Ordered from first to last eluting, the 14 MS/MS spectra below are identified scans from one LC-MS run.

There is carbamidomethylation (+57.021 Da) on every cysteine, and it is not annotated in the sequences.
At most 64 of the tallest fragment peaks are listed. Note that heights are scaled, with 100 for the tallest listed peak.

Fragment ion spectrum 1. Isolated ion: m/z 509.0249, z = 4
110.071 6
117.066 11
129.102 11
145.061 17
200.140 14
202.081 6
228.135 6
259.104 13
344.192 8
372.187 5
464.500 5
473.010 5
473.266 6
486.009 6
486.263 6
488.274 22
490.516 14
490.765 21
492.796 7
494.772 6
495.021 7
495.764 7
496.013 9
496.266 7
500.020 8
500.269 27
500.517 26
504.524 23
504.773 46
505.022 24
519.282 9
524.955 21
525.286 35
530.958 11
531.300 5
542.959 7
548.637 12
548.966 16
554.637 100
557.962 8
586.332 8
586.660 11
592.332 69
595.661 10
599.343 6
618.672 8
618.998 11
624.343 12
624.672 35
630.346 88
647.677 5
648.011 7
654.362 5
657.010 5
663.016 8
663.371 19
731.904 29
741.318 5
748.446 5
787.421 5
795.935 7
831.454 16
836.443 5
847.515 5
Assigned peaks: 110.071 (Imm-H), 117.066 (a2), 129.102 (y1-H2O), 145.061 (b2), 200.140 (int. NL-CO), 202.081 (int. SN), 228.135 (int. NL), 259.104 (b3), 344.192 (a4), 372.187 (b4), 473.010 (y16^4), 473.266 (y16^4+i), 488.274 (y12^3), 492.796 (y8^2), 494.772 (y17^4), 495.021 (y17^4+i), 504.524 (prec-H2O^4), 504.773 (prec-NH3^4), 505.022 (prec-NH3^4+i), 530.958 (y13^3), 542.959 (b15^3), 554.637 (y14^3), 592.332 (y15^3), 599.343 (y10^2), 630.346 (y16^3), 663.371 (y11^2), 731.904 (y12^2), 748.446 (y6), 787.421 (y13-NH3^2), 795.935 (y13^2), 831.454 (y14^2), 847.515 (y7)
Rank 1: GSNLAQHQNVHVGRKPYK, probability 99%
Modifications: none; Theoretical neutral mass: 2032.0715 Da; Matched intensity: 62%

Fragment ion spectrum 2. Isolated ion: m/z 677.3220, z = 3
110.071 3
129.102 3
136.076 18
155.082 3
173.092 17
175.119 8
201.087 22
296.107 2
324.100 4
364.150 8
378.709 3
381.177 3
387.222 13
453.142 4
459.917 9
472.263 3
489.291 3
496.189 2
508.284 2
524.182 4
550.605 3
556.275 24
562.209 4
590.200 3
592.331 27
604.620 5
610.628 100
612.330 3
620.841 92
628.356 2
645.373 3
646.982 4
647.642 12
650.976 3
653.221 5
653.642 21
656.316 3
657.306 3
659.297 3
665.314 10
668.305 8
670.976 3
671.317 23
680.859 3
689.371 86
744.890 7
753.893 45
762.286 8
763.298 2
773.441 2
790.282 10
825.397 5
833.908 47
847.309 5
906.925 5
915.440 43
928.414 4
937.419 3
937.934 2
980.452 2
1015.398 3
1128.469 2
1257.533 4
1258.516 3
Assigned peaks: 110.071 (Imm-H), 136.076 (Imm-Y), 155.082 (int. GP), 173.092 (a2), 175.119 (y1), 201.087 (b2), 296.107 (int. YC-CO), 324.100 (int. YC), 364.150 (b3), 378.709 (y7-NH3^2), 387.222 (y7^2), 453.142 (int. EYC), 472.263 (y4-NH3), 489.291 (y4), 496.189 (a4), 508.284 (y9^2), 524.182 (b4), 556.275 (y15^3), 590.200 (int. YCEH), 592.331 (y11^2), 610.628 (y16^3), 612.330 (y12-NH3^2), 620.841 (y12^2), 628.356 (y6-NH3), 645.373 (y6), 653.221 (b5), 653.642 (y17^3), 671.317 (prec-H2O^3), 680.859 (y13-NH3^2), 689.371 (y13^2), 744.890 (y14-H2O^2), 753.893 (y14^2), 762.286 (a6), 773.441 (y7), 790.282 (b6), 825.397 (y15-NH3^2), 833.908 (y15^2), 847.309 (b7), 906.925 (y16-NH3^2), 915.440 (y16^2), 928.414 (b17^2), 1015.398 (b9), 1128.469 (b10), 1257.533 (b11)
Rank 1: AEYCEHGPALEQGVASRR, probability 99%
Modifications: only the fixed ones; Theoretical neutral mass: 2028.9436 Da; Matched intensity: 89%

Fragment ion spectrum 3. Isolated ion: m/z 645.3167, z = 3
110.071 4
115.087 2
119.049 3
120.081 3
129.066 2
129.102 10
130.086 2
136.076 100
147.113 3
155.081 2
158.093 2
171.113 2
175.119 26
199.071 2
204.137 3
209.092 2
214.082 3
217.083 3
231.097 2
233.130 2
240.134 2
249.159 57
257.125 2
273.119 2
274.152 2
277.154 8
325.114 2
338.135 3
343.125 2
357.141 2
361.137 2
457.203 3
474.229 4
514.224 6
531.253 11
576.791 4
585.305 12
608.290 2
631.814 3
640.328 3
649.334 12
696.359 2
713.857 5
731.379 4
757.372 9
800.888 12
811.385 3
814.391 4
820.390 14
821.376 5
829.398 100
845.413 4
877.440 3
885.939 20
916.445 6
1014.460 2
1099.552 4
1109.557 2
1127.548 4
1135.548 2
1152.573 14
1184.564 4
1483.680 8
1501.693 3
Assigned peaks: 136.076 (Imm-Y), 155.081 (int. GP), 158.093 (y1-NH3), 171.113 (int. LG), 175.119 (y1), 199.071 (int. SE-H2O), 217.083 (int. SE), 249.159 (a2), 257.125 (y5-H2O^2), 273.119 (y2-NH3), 277.154 (b2), 357.141 (int. GPSD), 361.137 (int. GSSE), 457.203 (y4-NH3), 474.229 (y4), 514.224 (y5-NH3), 531.253 (y5), 576.791 (y11-NH3^2), 585.305 (y11^2), 640.328 (y12-H2O^2), 649.334 (y12^2), 713.857 (y13^2), 757.372 (y14^2), 800.888 (y15^2), 814.391 (b16-NH3^2), 820.390 (y16-H2O^2), 829.398 (y16^2), 845.413 (y8), 885.939 (y17^2), 916.445 (y9), 1152.573 (y11-NH3)
Rank 1: YLGSSEQPRANSLGPSDR, probability 99%
Modifications: none; Theoretical neutral mass: 1932.9290 Da; Matched intensity: 82%

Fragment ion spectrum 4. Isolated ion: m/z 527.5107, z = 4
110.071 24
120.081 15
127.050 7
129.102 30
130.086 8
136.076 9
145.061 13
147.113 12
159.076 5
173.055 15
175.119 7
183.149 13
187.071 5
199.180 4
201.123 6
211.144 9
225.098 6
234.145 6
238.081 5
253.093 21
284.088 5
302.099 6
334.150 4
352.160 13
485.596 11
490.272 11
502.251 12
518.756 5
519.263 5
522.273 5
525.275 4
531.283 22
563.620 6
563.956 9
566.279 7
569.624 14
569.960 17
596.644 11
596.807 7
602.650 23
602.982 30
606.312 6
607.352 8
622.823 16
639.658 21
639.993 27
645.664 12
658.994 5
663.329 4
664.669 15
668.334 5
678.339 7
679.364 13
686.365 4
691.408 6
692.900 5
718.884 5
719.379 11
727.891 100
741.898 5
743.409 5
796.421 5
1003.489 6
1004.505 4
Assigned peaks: 110.071 (Imm-H), 129.102 (y1-H2O), 130.086 (y1-NH3), 145.061 (a2), 147.113 (y1), 159.076 (int. GE-CO), 173.055 (b2), 183.149 (int. PI-CO), 187.071 (int. GE), 211.144 (int. PI), 225.098 (int. DH-CO), 234.145 (y2), 253.093 (int. DH), 284.088 (b3-H2O), 302.099 (b3), 352.160 (int. VDH), 485.596 (y12^3), 502.251 (y8^2), 531.283 (y13^3), 566.279 (y9^2), 569.624 (y14^3), 569.960 (y14^3+i), 602.650 (y15^3), 602.982 (y15^3+i), 622.823 (y10^2), 645.664 (y16^3), 664.669 (y17^3), 679.364 (y11^2), 718.884 (y12-H2O^2), 719.379 (y12-NH3^2), 727.891 (y12^2), 796.421 (y13^2), 1003.489 (y8)
Rank 1: DGEVDHPIIQPRSWENSK, probability 99%
Modifications: none; Theoretical neutral mass: 2106.0130 Da; Matched intensity: 69%

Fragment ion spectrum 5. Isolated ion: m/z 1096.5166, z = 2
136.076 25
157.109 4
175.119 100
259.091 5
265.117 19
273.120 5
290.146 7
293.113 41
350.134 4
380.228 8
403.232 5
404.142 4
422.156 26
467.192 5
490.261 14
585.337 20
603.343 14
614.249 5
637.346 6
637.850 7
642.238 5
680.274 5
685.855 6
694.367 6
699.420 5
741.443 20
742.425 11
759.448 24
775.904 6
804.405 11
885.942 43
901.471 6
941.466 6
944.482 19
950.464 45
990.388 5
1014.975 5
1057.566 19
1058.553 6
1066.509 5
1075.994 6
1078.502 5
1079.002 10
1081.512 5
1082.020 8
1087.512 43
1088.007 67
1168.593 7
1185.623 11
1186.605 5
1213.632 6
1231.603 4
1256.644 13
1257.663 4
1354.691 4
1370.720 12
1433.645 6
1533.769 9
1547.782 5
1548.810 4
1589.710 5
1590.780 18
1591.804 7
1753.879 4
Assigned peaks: 136.076 (Imm-Y), 157.109 (y1-H2O), 175.119 (y1), 259.091 (int. EE), 265.117 (a2), 273.120 (y2-NH3), 290.146 (y2), 293.113 (b2), 350.134 (int. EYG), 403.232 (y3), 404.142 (b3-H2O), 422.156 (b3), 490.261 (y4), 585.337 (y5-H2O), 603.343 (y5), 614.249 (a5), 637.346 (y11^2), 637.850 (y11^2+i), 642.238 (b5), 685.855 (y12-NH3^2), 694.367 (y12^2), 741.443 (y6-H2O), 742.425 (y6-NH3), 759.448 (y6), 775.904 (y13^2), 804.405 (y14^2), 885.942 (y15^2), 941.466 (y16-H2O^2), 944.482 (y8-NH3), 950.464 (y16^2), 990.388 (b8), 1014.975 (y17^2), 1057.566 (y9-NH3), 1087.512 (prec-H2O^2), 1088.007 (prec-NH3^2), 1185.623 (y10-NH3), 1533.769 (y13-NH3), 1590.780 (y14-NH3)
Rank 1: YEEYGYNAQLSDRISLDR, probability 99%
Modifications: none; Theoretical neutral mass: 2191.0182 Da; Matched intensity: 81%

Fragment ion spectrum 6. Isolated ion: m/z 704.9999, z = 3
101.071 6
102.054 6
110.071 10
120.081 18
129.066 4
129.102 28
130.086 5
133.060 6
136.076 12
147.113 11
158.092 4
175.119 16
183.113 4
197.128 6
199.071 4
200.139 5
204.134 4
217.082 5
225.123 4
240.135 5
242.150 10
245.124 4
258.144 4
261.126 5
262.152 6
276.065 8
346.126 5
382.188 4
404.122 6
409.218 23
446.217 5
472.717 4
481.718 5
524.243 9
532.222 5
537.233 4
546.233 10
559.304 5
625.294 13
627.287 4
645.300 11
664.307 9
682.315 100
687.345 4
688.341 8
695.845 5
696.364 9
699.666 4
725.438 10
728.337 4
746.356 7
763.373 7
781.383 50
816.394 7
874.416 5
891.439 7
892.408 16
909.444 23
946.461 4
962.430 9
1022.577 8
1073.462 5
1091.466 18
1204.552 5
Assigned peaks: 101.071 (Imm-Q), 102.054 (Imm-E), 120.081 (Imm-F), 158.092 (y1-NH3), 175.119 (y1), 199.071 (int. SE-H2O), 217.082 (int. SE), 240.135 (int. VGT-H2O), 242.150 (int. LQ), 245.124 (y2-NH3), 258.144 (int. VGT), 262.152 (y2), 276.065 (b2), 346.126 (int. SEE), 382.188 (y7-H2O^2), 404.122 (b3), 409.218 (y3), 446.217 (y8-H2O^2), 472.717 (b8-H2O^2), 481.718 (b8^2), 524.243 (y4), 532.222 (b4), 537.233 (b9-H2O^2), 546.233 (b9^2), 625.294 (y5), 627.287 (b5-H2O), 645.300 (b5), 664.307 (y6-H2O), 682.315 (y6), 728.337 (b6-H2O), 746.356 (b6), 763.373 (y7-H2O), 781.383 (y7), 891.439 (y8-H2O), 892.408 (y8-NH3), 909.444 (y8), 962.430 (b8), 1073.462 (b9-H2O), 1091.466 (b9), 1204.552 (b10)
Rank 1: DCQKLTSEELQVGTDFSR, probability 99%
Modifications: only the fixed ones; Theoretical neutral mass: 2111.9793 Da; Matched intensity: 73%

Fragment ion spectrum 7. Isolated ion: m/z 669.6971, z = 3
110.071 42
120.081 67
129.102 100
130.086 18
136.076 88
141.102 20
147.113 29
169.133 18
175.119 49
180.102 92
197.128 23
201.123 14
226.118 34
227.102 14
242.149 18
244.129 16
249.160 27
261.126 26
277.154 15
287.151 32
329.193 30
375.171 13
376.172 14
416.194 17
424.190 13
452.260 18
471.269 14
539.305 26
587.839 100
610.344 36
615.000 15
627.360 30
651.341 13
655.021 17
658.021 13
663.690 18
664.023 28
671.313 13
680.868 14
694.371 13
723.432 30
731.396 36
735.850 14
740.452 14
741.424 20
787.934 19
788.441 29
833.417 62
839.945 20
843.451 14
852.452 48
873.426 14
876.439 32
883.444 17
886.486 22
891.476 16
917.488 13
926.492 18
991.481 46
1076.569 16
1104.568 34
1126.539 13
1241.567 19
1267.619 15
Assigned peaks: 120.081 (Imm-F), 136.076 (Imm-Y), 175.119 (y1), 249.160 (int. LY-CO), 277.154 (int. LY), 287.151 (b2-NH3), 329.193 (y3), 416.194 (b3-NH3), 452.260 (y8^2), 539.305 (y5-NH3), 587.839 (y11^2), 610.344 (y6-NH3), 627.360 (y6), 663.690 (prec-H2O^3), 664.023 (prec-NH3^3), 680.868 (y13^2), 723.432 (y7-NH3), 731.396 (y14^2), 740.452 (y7), 787.934 (y15^2), 788.441 (y15^2+i), 833.417 (b7), 839.945 (b15^2), 843.451 (y16-H2O^2), 852.452 (y16^2), 886.486 (y8-NH3), 991.481 (b9), 1076.569 (a10), 1104.568 (b10), 1267.619 (b11)
Rank 1: FRELTADTGLYLAARPGR, probability 99%
Modifications: none; Theoretical neutral mass: 2006.0698 Da; Matched intensity: 56%

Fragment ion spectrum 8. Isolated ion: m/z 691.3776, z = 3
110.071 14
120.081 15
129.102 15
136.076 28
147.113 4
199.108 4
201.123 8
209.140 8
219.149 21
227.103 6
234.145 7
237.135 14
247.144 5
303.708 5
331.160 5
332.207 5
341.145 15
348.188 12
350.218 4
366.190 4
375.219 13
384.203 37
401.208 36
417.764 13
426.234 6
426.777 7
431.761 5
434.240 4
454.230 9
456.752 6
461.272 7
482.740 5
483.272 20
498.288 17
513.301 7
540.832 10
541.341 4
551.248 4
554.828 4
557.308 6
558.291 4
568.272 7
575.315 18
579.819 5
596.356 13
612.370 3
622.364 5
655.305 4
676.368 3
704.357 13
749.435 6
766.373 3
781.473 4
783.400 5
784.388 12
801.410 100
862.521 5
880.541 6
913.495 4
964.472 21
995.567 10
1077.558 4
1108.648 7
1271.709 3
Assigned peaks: 110.071 (Imm-H), 120.081 (Imm-F), 129.102 (y1-H2O), 136.076 (Imm-Y), 147.113 (y1), 199.108 (int. PE-CO), 209.140 (int. VH-CO), 219.149 (a2), 227.103 (int. PE), 234.145 (y2), 237.135 (int. VH), 247.144 (b2), 331.160 (y3-NH3), 341.145 (int. PEN), 348.188 (y3), 350.218 (int. HVL), 366.190 (b3-H2O), 384.203 (b3), 401.208 (y7^2), 454.230 (int. PENL), 461.272 (y4), 482.740 (y8^2), 483.272 (b4), 498.288 (b9^2), 554.828 (b10^2), 557.308 (y5-H2O), 558.291 (y5-NH3), 568.272 (int. PENLN), 575.315 (y5), 596.356 (b5), 655.305 (int. PENLNS), 676.368 (b12-NH3^2), 704.357 (y6), 781.473 (b7), 783.400 (y7-H2O), 784.388 (y7-NH3), 801.410 (y7), 880.541 (b8), 913.495 (y16^2), 964.472 (y8), 995.567 (b9), 1077.558 (y9), 1108.648 (b10), 1271.709 (b11)
Rank 1: FVHVLKGVDIYPENLNSK, probability 99%
Modifications: none; Theoretical neutral mass: 2071.1102 Da; Matched intensity: 82%

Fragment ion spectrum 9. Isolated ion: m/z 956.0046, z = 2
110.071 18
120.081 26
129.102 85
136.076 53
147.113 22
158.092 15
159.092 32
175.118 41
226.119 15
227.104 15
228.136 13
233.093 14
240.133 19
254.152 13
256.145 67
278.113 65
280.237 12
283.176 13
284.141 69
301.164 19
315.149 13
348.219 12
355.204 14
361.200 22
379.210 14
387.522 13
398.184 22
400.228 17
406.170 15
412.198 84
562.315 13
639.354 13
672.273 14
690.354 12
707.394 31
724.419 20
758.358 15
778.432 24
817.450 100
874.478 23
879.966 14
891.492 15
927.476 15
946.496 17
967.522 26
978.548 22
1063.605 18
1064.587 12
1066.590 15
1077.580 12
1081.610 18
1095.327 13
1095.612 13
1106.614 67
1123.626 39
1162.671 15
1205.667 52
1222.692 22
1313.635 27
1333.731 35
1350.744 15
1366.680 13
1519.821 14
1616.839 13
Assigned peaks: 136.076 (Imm-Y), 158.092 (y1-NH3), 159.092 (Imm-W), 175.118 (y1), 226.119 (int. AGP), 240.133 (int. APA), 256.145 (int. PW-CO), 278.113 (b2), 284.141 (int. PW), 400.228 (y4), 412.198 (int. PWQ), 562.315 (y12^2), 672.273 (b5-NH3), 707.394 (y7-NH3), 724.419 (y7), 778.432 (y8-NH3), 817.450 (y16^2), 874.478 (y17^2), 978.548 (y10-NH3), 1106.614 (y12-NH3), 1123.626 (y12), 1205.667 (y13-NH3), 1222.692 (y13), 1333.731 (y14-NH3), 1350.744 (y14), 1519.821 (y15-NH3), 1616.839 (y16-NH3)
Rank 1: YNPWQVGASLAPARAGPR, probability 90%
Modifications: none; Theoretical neutral mass: 1909.9911 Da; Matched intensity: 60%

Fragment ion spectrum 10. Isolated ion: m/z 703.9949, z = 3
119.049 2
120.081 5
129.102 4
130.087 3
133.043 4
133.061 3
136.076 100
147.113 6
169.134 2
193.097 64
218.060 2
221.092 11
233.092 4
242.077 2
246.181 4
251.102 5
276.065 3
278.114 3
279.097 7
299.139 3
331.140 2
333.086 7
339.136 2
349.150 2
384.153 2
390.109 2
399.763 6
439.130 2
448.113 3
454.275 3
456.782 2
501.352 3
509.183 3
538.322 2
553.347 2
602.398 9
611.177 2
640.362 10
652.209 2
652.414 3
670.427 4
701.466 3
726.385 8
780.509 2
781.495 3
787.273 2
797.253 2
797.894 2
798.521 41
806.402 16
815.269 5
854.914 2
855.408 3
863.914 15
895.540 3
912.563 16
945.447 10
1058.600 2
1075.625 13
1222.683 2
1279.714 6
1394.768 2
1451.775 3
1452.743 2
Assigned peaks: 120.081 (Imm-F), 129.102 (y1-H2O), 130.087 (y1-NH3), 133.043 (Imm-C(cam)), 136.076 (Imm-Y), 147.113 (y1), 193.097 (a2), 218.060 (int. CG), 221.092 (b2), 246.181 (y2), 251.102 (int. YD-CO), 276.065 (int. DC), 278.114 (int. YN), 279.097 (int. YD), 333.086 (int. DCG), 384.153 (b3), 390.109 (int. CGDG), 399.763 (y7^2), 439.130 (int. YDC), 448.113 (int. DCGD), 454.275 (int. PVTR), 456.782 (y8^2), 501.352 (y4), 538.322 (y9^2), 553.347 (int. PVTRV), 602.398 (y5), 640.362 (y11^2), 652.414 (int. PVTRVV), 701.466 (y6), 726.385 (y13^2), 780.509 (y7-H2O), 781.495 (y7-NH3), 797.894 (y14-NH3^2), 798.521 (y7), 806.402 (y14^2), 854.914 (y15-H2O^2), 855.408 (y15-NH3^2), 863.914 (y15^2), 895.540 (y8-NH3), 912.563 (y8), 945.447 (y16^2), 1058.600 (y9-NH3), 1075.625 (y9), 1222.683 (y10), 1279.714 (y11), 1451.775 (y13)
Rank 1: GYYDCGDGFYNPVTRVVK, probability 99%
Modifications: only the fixed ones; Theoretical neutral mass: 2108.9626 Da; Matched intensity: 91%

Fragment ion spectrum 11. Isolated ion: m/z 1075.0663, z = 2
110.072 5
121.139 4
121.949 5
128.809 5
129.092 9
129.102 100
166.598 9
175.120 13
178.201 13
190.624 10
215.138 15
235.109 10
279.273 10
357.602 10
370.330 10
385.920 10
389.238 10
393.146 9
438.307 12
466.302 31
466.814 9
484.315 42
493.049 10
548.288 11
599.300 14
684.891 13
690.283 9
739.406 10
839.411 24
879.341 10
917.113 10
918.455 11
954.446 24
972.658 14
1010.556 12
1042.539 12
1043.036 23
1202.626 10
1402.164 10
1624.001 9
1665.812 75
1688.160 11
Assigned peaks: 129.102 (y1-H2O), 215.138 (a2), 466.302 (b4-H2O), 484.315 (b4), 548.288 (y4), 839.411 (y6), 954.446 (y7), 1010.556 (y17^2), 1665.812 (y14)
Rank 1: EIKLPTSEALLDYQCQIK, probability 90%
Modifications: only the fixed ones; Theoretical neutral mass: 2148.1137 Da; Matched intensity: 50%

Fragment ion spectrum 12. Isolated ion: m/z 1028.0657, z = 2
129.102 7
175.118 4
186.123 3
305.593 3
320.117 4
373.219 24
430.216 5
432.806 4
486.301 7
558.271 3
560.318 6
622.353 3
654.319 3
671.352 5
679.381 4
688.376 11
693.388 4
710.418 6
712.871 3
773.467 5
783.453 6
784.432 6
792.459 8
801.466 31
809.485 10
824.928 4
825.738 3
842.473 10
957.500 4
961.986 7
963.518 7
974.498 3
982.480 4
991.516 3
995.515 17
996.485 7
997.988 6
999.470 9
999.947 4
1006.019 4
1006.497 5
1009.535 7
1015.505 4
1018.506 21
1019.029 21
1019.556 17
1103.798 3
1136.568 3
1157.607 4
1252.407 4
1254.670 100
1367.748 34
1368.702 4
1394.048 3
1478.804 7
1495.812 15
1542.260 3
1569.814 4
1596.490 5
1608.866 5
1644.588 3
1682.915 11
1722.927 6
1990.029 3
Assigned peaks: 175.118 (y1), 186.123 (b2), 373.219 (y3), 430.216 (b4-NH3), 486.301 (y4), 560.318 (b5), 671.352 (b6-NH3), 688.376 (b6), 773.467 (a7), 783.453 (b7-H2O), 784.432 (b7-NH3), 801.466 (b7), 842.473 (y7), 957.500 (y8), 1019.556 (prec-NH3^2), 1157.607 (y10), 1254.670 (y11), 1367.748 (y12), 1478.804 (y13-NH3), 1495.812 (y13), 1569.814 (b14), 1608.866 (y14), 1682.915 (b15), 1722.927 (y15)
Rank 1: GKFNLQLPSLDEQVIPTR, probability 99%
Modifications: none; Theoretical neutral mass: 2054.1160 Da; Matched intensity: 59%

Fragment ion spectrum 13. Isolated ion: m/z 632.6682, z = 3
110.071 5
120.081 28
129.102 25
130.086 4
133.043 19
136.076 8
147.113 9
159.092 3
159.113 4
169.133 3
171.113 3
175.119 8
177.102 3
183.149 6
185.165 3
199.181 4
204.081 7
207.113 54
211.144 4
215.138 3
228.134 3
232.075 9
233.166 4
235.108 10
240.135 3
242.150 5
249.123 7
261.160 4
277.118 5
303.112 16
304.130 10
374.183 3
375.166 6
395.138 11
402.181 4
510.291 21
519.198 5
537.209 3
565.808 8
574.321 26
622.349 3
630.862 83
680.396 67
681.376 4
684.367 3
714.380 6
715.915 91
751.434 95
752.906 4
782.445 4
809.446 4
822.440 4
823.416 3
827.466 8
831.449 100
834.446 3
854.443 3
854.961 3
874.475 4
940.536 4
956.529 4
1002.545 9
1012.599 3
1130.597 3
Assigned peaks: 120.081 (Imm-F), 133.043 (Imm-C(cam)), 171.113 (int. AV), 175.119 (y1), 204.081 (int. CA-CO), 207.113 (a2), 228.134 (int. LGG), 232.075 (int. CA), 235.108 (b2), 242.150 (int. LQ), 303.112 (int. CAA), 395.138 (b3), 402.181 (int. CAAV), 510.291 (y10^2), 519.198 (b5-H2O), 537.209 (b5), 565.808 (y11-NH3^2), 574.321 (y11^2), 622.349 (y12-NH3^2), 630.862 (y12^2), 680.396 (y13^2), 715.915 (y14^2), 751.434 (y15^2), 822.440 (y16-H2O^2), 831.449 (y16^2), 1002.545 (y10-NH3), 1130.597 (y11-NH3)
Rank 1: SFCAAVLQGASFVRLGGR, probability 90%
Modifications: only the fixed ones; Theoretical neutral mass: 1894.9836 Da; Matched intensity: 79%

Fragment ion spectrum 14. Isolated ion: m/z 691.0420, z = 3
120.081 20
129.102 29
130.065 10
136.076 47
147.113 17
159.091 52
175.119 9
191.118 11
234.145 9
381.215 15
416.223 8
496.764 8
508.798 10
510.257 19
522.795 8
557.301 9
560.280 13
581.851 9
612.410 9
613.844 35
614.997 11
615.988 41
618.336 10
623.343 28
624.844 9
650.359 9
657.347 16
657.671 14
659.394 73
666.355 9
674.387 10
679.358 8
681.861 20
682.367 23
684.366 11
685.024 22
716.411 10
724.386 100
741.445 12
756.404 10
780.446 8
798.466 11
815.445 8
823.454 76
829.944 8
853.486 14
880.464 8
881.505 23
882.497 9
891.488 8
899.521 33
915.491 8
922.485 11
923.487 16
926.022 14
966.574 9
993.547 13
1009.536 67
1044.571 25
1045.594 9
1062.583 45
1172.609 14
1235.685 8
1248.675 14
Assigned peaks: 120.081 (Imm-F), 129.102 (y1-H2O), 136.076 (Imm-Y), 147.113 (y1), 159.091 (Imm-W), 234.145 (y2), 381.215 (y3), 496.764 (y8-NH3^2), 510.257 (y4), 522.795 (b10-H2O^2), 612.410 (b6), 623.343 (y5), 624.844 (b11^2), 724.386 (y6), 741.445 (b7), 798.466 (b8), 823.454 (y7), 881.505 (b9-H2O), 882.497 (b9-NH3), 899.521 (b9), 922.485 (y16^2), 1009.536 (y8), 1044.571 (b10-H2O), 1062.583 (b10), 1172.609 (y9), 1248.675 (b11)
Rank 1: KVIASLEGTYWVTLEFSK, probability 99%
Modifications: none; Theoretical neutral mass: 2070.1037 Da; Matched intensity: 57%

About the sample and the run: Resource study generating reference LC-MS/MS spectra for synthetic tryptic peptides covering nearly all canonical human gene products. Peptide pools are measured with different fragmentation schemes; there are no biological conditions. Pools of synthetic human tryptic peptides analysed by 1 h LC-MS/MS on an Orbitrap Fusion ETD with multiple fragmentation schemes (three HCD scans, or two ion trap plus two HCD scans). Precursors were fragmented using HCD. The sample consists of synthetic peptides.